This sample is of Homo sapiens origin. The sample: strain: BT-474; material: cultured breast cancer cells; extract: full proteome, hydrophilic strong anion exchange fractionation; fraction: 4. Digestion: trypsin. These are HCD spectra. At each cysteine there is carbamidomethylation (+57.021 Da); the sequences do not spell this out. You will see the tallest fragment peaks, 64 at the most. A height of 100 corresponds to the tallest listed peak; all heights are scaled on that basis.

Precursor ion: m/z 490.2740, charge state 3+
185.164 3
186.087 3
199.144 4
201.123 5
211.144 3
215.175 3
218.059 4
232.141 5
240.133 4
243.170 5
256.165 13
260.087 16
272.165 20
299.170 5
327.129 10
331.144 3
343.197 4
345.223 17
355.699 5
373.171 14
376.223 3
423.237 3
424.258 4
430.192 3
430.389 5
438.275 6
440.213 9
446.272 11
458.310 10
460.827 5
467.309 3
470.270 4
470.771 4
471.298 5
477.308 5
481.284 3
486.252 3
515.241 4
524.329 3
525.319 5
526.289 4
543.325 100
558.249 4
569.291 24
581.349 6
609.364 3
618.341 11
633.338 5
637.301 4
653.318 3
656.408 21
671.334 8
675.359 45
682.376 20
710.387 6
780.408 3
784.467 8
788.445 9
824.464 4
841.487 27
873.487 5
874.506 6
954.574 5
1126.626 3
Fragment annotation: y3 +GIR = 345.223, y4 +T = 446.272, y5 +P = 543.325, y5^2 = 272.165, y6 +L = 656.408, y7 +Q = 784.467, y8 +G = 841.487, y9 +L = 954.574, y11 +GD = 1126.626, b2 +[+43.0058]-VL = 256.165, b3 +S = 343.197, b5 +GD = 515.241, y5-18 = 525.319, y8-17 = 824.464, internal-GQ = 186.087, internal-LS = 201.123, internal-LP = 211.144, internal-SGD = 260.087, internal-LGQ = 299.170, internal-LSGD = 373.171
Putative IDs:
1. [+43.0058]-VLSGDLGQLPTGIR | 99%
Formula: C63H109N19O21
Intensity explained: 50%
Neutral mass: 1467.800 Da
Order not shown by the fragments: V1-L2, G4-D5, G12-R14